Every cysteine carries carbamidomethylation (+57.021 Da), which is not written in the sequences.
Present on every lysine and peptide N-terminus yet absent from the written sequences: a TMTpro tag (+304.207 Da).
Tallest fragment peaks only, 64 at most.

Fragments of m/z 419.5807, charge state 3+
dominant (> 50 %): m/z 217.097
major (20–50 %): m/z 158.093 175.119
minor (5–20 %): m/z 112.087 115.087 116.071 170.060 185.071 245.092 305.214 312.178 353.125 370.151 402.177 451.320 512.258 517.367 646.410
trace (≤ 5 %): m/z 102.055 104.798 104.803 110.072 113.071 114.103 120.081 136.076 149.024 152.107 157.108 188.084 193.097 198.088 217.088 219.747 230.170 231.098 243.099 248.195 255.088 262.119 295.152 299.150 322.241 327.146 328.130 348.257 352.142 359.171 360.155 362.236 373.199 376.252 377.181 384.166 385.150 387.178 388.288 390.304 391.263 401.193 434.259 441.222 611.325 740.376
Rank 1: IVEVAEHR - secure
Modified residues: only the fixed ones | Calculated monoisotopic mass: 1255.7209 Da | Share of listed intensity explained: 36% | Cleavages seen: 6 of 7 | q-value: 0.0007 | Precursor neutral mass: 1255.720 Da | Order not shown by the fragments: I1-V2
Assigned peaks: {"imm. E": 102.055, "imm. H": 110.072, "imm. R-NH3": 112.087, "y1-H2O": 157.108, "y1-NH3": 158.093, "y1": 175.119, "y2-NH3": 295.152, "cleaved tag": 305.214, "y2": 312.178, "a1": 390.304, "y3": 441.222, "y4": 512.258, "b2": 517.367, "y5": 611.325, "b3": 646.410, "y6": 740.376}

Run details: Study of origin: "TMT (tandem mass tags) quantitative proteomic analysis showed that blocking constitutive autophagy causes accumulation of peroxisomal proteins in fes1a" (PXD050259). organism=Arabidopsis thaliana. Conditions of this sample: material: seedlings; medium: MS solid medium. Protease used: trypsin. The measurements used Q Exactive HF as the mass spectrometer and HCD for fragmentation.